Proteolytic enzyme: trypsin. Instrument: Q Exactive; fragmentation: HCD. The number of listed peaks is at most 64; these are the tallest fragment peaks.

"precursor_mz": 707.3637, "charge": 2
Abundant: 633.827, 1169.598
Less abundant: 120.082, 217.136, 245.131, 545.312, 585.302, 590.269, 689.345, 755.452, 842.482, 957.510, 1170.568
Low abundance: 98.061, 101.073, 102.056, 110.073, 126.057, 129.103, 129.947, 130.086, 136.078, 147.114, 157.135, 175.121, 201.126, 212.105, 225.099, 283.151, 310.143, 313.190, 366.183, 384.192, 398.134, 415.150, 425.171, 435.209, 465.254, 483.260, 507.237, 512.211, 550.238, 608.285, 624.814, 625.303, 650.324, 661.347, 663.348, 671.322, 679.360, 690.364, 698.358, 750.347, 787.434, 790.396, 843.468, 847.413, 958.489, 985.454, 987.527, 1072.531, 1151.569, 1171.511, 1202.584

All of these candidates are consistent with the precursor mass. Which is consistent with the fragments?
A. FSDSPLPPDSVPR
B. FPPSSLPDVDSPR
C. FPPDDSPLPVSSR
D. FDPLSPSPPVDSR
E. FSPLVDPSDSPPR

It is C, FPPDDSPLPVSSR. b and y ions with a match: 2 for A, 6 for B, 10 for C, 2 for D and 2 for E.

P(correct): 0.99
Ions assigned:
  633.827 y(12)^2
  1169.598 y(11)
  217.136 a(2)
  120.082 immonium F
  842.482 y(8)
  245.131 b(2)
  755.452 y(7)
  585.302 y(11)^2
  957.510 y(9)
  545.312 y(5)
  1072.531 y(10)
  425.171 internal PPDD
  175.121 y(1)
  625.303 y(12)-NH3^2
  624.814 y(12)-H2O^2
  415.150 internal PDDS
  310.143 internal PPD
  698.358 prec-H2O^2
  1151.569 y(11)-H2O